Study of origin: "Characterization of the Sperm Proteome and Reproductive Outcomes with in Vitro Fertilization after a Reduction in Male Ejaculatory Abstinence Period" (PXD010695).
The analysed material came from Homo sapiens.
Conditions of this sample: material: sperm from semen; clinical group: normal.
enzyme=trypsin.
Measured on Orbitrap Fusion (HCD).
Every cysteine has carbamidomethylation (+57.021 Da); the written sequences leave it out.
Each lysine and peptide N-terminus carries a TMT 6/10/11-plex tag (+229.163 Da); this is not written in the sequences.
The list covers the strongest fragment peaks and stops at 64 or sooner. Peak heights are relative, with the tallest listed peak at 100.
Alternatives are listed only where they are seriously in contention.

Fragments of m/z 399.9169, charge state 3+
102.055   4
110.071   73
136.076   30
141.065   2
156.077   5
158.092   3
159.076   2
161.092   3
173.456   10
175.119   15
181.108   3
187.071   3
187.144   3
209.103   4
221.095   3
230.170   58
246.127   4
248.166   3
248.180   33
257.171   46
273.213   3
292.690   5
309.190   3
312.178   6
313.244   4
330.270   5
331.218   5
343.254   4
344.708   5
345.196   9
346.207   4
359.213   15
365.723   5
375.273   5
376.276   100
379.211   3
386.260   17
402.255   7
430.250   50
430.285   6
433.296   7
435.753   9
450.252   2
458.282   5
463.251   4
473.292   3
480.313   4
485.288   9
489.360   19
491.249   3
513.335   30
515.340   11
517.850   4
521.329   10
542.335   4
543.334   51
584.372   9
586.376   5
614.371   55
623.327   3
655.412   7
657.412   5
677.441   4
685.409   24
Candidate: EALAAHK
Reliability: uncertain, 55%
Competing matches: EAIAAHK [uncertain, 45%]
Peak assignments, taking the likeliest candidate: Imm-E = 102.055, Imm-H = 110.071, AH-CO internal = 181.108, AH internal = 209.103, intact tag = 230.170, y2^2 = 257.171, y3^2 = 292.690, a1 = 331.218, b1 = 359.213, y1 = 376.276, a2 = 402.255, b2 = 430.250, y2 = 513.335, a3 = 515.340, b3 = 543.334, y3 = 584.372, a4 = 586.376, b4 = 614.371, y4 = 655.412, a5 = 657.412, b5 = 685.409